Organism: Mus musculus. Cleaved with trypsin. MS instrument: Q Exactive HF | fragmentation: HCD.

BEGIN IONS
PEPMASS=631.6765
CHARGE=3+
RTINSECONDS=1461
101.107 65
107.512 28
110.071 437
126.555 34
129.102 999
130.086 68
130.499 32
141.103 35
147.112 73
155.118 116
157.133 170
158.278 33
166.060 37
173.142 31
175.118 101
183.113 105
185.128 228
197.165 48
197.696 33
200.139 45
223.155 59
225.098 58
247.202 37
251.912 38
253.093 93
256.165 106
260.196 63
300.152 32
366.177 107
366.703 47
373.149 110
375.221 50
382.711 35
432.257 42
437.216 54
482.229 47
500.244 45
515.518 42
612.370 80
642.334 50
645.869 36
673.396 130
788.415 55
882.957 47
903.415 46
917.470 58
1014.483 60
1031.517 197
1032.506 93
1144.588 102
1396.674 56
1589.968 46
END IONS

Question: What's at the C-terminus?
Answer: Lysine, i.e. K.

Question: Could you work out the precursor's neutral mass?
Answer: 1892.008 Da; that is (m/z − 1.00728) times 3.

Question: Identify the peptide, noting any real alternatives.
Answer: KALAIDHLNEDQLREK
How sure: very strong, 99%

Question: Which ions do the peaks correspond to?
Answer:
101.107,a1
110.071,imm. H
129.102,y1-H2O
130.086,y1-NH3
147.112,y1
183.113,b2-NH3
200.139,b2
256.165,int ALA
300.152,int AID
366.177,int IDH
366.703,b7-NH3^2+
375.221,b7^2+
432.257,y3
437.216,int AIDH
612.370,b6
673.396,y5
788.415,y6
882.957,y15^2+
917.470,y7
1014.483,y8-NH3
1031.517,y8
1144.588,y9
1396.674,y11

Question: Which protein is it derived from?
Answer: Troponin T, cardiac muscle (Tnnt2, P50752), residues 230 to 245.

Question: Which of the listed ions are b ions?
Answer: b2, b6 and b7.

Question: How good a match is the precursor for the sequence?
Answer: m/z (calc) = 631.6778; error = -2.1 ppm.

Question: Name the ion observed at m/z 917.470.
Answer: m/z 917.470 is labelled y7, which refers to the last 7 residues (EDQLREK), charge 1+.